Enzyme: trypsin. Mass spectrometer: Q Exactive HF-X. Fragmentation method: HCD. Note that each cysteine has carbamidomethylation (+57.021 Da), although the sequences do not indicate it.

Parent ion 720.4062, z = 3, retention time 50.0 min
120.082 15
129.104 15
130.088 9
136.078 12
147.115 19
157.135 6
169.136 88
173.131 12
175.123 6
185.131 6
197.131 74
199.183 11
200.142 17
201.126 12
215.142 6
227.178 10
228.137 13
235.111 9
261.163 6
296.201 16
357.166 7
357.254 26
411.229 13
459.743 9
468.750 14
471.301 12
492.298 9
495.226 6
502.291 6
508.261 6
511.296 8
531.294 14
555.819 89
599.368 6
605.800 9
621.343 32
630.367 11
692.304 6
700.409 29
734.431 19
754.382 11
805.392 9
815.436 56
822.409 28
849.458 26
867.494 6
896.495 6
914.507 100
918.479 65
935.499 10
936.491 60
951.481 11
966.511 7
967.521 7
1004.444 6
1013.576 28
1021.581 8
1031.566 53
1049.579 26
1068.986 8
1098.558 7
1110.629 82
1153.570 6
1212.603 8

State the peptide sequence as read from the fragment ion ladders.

The precursor sits at m/z 720.4062 with charge 3+, so the neutral mass is 2158.197 Da.

Stepping through the y ions from the C-terminus, beginning from water plus a proton (19.018):
y1 147.115: +128.097 = K
y3 357.254: +210.139 = a gap, perhaps L/I + P
y4 471.301: +114.047 = N
y6 700.409: +229.108 = a gap, perhaps Q + T
y7 815.436: +115.027 = D
y8 914.507: +99.071 = V
y9 1013.576: +99.069 = V
y10 1110.629: +97.053 = P
Subtract the last y ion from the whole peptide (MH+): 1048.58 = a gap that this step does not resolve

Reading from the N-terminal end, the b series starts at a proton (1.007):
b2 227.178: +226.171 = possibly L/I + L/I
b4 492.298: +265.120 = a gap, perhaps H + Q
b5 621.343: +129.045 = E
b6 734.431: +113.088 = L/I
b7 849.458: +115.027 = D
b8 936.491: +87.033 = S
b9 1049.579: +113.088 = L/I

From these steps alone: {226.171}{265.120}ELDSLPVVD{229.108}N{210.139}K. Mass does not tell L from I, so L stands for either.

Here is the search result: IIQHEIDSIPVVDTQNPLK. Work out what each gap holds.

The gap of 226.171 is II, calculated 226.168.
The gap of 265.120 is QH, calculated 265.117.
The gap of 229.108 is TQ, calculated 229.106.
The gap of 210.139 is PL, calculated 210.137.
Peptide mass: 2158.163 Da (calculated).

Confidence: very strong
Identified fragments:
y1-H2O	129.104
y1-NH3	130.088
y1	147.115
internal-PV-CO	169.136
internal-SI-CO	173.131
internal-PV	197.131
a2	199.183
internal-SI	201.126
b2	227.178
internal-PVV	296.201
y3	357.254
internal-PVVD	411.229
b8-H2O++	459.743
b8++	468.750
y4	471.301
b4	492.298
internal-HEID	495.226
internal-IQHE	508.261
y10++	555.819
b5	621.343
y6	700.409
b6	734.431
y7	815.436
b7	849.458
y8-H2O	896.495
y8	914.507
b8-H2O	918.479
b8	936.491
y9	1013.576
a9	1021.581
b9-H2O	1031.566
b9	1049.579
y10	1110.629